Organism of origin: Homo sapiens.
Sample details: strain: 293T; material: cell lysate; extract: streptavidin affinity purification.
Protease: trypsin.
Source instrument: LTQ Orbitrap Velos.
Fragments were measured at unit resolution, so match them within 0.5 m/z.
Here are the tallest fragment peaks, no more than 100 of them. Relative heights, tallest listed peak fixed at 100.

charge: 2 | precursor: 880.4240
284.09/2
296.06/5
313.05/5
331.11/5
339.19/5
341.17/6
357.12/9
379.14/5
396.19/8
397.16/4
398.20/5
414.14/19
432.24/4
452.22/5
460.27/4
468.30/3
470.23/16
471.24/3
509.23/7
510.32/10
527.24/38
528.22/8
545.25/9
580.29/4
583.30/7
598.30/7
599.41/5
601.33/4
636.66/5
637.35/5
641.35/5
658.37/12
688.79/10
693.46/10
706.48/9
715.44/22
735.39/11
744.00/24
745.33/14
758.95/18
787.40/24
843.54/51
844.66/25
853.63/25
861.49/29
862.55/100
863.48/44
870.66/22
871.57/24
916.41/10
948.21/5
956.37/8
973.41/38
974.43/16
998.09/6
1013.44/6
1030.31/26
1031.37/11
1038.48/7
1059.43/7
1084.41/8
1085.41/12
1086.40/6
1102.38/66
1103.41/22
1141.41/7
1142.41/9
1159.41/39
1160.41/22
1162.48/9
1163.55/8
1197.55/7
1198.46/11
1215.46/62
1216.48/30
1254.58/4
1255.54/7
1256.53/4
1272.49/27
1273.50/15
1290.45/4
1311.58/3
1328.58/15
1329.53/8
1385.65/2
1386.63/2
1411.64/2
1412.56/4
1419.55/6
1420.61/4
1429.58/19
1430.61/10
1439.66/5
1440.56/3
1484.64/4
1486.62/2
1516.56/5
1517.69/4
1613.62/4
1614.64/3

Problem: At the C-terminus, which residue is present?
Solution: It is lysine (K).

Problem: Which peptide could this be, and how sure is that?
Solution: (cam)-WSTIIENNFQEGHK
Estimated confidence: strong, 90%

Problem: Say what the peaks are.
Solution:
  284.09 y2
  341.17 y3
  470.23 y4
  598.30 y5
  745.33 y6
  973.41 y8
  1102.38 y9
  1215.46 y10
  1328.58 y11
  1429.58 y12
  715.44 y12^2+
  1516.56 y13
  758.95 y13^2+
  331.11 b2
  432.24 b3
  545.25 b4
  658.37 b5
  787.40 b6
  1162.48 b9
  1290.45 b10
  1419.55 b11
  1613.62 b13
  452.22 y4-H2O
  956.37 y8-NH3
  1084.41 y9-H2O
  1085.41 y9-NH3
  1197.55 y10-H2O
  1198.46 y10-NH3
  1311.58 y11-NH3
  1411.64 y12-H2O
  1412.56 y12-NH3
  313.05 b2-H2O
  414.14 b3-H2O
  527.24 b4-H2O
  1272.49 b10-H2O
  871.57 precursor-H2O^2+
  471.24 y4 isotope
  528.22 b4-H2O isotope
  974.43 y8 isotope
  1086.40 y9-NH3 isotope
  1103.41 y9 isotope
  1163.55 b9 isotope
  1216.48 y10 isotope
  1329.53 y11 isotope
  1420.61 b11 isotope
  1430.61 y12 isotope
  1517.69 y13 isotope
  1614.64 b13 isotope

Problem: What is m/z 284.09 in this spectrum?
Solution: At m/z 284.09: y2, corresponding to the last 2 residues (HK), charge 1+.

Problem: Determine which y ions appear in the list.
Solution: y2, y3, y4, y5, y6, y8, y9, y10, y11, y12 and y13.

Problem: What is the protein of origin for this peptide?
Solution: Interferon-induced GTP-binding protein Mx1 (MX1, P20591), residues 414 to 427.